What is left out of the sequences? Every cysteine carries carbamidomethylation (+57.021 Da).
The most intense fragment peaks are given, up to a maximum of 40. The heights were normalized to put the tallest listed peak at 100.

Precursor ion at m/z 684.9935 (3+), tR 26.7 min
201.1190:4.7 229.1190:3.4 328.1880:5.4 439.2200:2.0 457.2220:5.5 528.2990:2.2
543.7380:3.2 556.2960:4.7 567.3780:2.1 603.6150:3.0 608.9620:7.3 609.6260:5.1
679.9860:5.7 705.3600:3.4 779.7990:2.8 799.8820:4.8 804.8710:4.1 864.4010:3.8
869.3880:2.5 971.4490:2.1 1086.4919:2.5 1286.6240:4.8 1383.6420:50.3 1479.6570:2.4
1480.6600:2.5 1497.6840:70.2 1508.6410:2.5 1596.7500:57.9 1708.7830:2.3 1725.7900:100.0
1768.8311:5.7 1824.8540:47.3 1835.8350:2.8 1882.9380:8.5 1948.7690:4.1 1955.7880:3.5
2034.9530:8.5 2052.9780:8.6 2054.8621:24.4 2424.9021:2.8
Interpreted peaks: a2 (201.1190), b2 (229.1190), b3 (328.1880), b4-H2O (439.2200), b4 (457.2220), a5 (528.2990), y10(2+) (543.7380), b5 (556.2960), y17(3+) (608.9620), y7 (705.3600), y9 (971.4490), y10 (1086.4919), y13 (1383.6420), y14-H2O (1479.6570), y14-NH3 (1480.6600), y14 (1497.6840), y15 (1596.7500), y16-NH3 (1708.7830), y16 (1725.7900), y17 (1824.8540), p (2052.9780)
Top hit: DLVEVNPSLDEHGASDTVR, probability 90%
Chemical formula: C85H137N25O34 | Precursor mass error: -8.4 ppm | Bonds covered: 8 of 18 | Species: Periconia digitata | Neutral mass: 2051.959 Da | Peptide ends: one end was not made by the enzyme | Stretches of unproven order: D1-L2, P7-L9, E11-H12, G13-R19

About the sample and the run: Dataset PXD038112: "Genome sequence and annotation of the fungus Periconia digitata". The sample was sourced from Periconia digitata. Sample conditions: strain: Y3 (CNCM I-4278); material: mycelium. Digestion was done with trypsin. Instrument of acquisition: timsTOF Pro.